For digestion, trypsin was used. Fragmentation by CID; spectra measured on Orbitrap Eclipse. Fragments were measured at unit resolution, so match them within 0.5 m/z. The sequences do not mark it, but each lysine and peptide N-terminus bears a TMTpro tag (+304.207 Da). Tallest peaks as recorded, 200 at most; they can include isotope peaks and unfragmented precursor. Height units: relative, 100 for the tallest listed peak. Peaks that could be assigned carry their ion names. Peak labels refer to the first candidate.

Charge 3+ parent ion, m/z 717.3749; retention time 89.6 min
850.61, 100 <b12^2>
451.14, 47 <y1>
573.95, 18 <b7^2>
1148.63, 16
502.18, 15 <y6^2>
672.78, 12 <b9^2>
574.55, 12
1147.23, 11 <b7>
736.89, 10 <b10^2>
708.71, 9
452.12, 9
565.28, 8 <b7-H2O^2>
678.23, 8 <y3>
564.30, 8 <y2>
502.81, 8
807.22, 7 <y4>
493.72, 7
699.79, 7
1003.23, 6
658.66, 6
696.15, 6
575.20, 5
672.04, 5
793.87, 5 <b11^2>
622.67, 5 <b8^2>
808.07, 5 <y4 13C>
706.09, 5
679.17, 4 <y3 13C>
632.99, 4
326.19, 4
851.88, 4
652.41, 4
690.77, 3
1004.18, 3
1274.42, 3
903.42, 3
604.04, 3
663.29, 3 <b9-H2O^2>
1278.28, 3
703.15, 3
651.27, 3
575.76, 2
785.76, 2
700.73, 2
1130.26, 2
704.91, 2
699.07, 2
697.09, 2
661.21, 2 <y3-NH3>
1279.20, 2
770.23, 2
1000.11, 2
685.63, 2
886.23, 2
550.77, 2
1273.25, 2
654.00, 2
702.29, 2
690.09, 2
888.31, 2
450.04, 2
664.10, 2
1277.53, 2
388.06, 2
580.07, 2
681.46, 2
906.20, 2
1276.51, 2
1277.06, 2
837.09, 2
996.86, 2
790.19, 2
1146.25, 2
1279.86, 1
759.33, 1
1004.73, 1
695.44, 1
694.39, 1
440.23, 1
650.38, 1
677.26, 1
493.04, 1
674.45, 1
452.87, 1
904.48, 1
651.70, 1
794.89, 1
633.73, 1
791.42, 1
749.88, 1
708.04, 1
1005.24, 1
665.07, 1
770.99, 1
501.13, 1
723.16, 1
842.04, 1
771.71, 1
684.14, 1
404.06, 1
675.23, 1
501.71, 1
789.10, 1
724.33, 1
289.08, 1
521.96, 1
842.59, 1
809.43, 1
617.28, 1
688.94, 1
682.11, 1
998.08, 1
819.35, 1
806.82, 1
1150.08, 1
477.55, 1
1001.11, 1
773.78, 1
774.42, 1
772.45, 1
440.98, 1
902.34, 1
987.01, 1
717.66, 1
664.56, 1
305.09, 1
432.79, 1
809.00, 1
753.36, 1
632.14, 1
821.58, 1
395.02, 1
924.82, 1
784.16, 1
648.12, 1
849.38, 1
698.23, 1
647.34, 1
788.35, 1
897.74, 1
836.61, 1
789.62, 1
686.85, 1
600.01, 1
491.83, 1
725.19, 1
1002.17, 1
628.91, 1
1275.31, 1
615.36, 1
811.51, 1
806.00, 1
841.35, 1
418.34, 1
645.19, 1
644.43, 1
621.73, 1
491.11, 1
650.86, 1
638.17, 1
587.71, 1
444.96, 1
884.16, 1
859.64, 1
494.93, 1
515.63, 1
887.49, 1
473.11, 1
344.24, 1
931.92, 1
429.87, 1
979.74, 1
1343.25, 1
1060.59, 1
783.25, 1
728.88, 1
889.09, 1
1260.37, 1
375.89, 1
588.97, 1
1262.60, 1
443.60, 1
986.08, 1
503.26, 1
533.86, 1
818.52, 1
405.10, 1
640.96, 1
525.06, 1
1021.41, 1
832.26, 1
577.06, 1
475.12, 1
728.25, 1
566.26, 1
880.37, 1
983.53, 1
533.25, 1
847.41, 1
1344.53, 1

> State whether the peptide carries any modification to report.
Affirmative: oxidation on M1 and oxidation on M7.

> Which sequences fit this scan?
M[+15.9949]AEAYNM[+15.9949]PVENIK
Reliability: 0.99

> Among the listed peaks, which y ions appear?
y1, y2, y3, y4 and y6.